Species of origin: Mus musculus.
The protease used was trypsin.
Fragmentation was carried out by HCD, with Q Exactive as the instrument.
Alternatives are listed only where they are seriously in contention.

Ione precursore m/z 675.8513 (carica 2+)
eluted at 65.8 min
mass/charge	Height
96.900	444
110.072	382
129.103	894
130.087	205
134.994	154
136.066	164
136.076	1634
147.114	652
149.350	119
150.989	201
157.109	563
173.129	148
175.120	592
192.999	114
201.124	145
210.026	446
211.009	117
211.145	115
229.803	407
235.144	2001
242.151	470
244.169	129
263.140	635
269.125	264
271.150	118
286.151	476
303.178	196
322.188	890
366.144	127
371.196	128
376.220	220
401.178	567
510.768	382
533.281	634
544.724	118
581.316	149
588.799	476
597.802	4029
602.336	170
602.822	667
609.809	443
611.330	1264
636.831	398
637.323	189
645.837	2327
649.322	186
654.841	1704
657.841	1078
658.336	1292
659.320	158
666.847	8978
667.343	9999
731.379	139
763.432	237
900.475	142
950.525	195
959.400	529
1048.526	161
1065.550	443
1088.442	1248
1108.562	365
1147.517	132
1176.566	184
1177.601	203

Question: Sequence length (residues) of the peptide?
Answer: The peptide has 10 residues.

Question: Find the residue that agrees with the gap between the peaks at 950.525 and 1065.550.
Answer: Delta = 115.025; match: aspartate (D) (residue mass 115.027).

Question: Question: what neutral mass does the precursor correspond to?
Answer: It comes to 1349.688 Da, via (m/z − 1.00728) × 2.

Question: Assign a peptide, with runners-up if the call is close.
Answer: ERDVIMREFR [0.99]

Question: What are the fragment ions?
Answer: y1 +R at 175.120, y2 +F at 322.188, y7 at 950.525, y8 +D at 1065.550, y8²⁺ at 533.281, y9²⁺ +R at 611.330, b2 +ER at 286.151, b3 +D at 401.178, b7 at 900.475, b9²⁺ +EF at 588.799, y1-H2O at 157.109, y8-NH3 at 1048.526, y9-NH3²⁺ at 602.822, b2-NH3 at 269.125, precursor-H2O²⁺ at 666.847, precursor-NH3²⁺ at 667.343

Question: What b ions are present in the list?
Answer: b2, b3, b7 and b9.

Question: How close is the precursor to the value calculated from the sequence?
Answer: Referenced to the computed m/z of 675.8510, the error is +0.5 ppm.

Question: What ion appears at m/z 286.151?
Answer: m/z 286.151 is b2: the first 2 residues (ER), charge 1+.

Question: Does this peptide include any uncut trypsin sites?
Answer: Uncut after R2 and R7; total 2.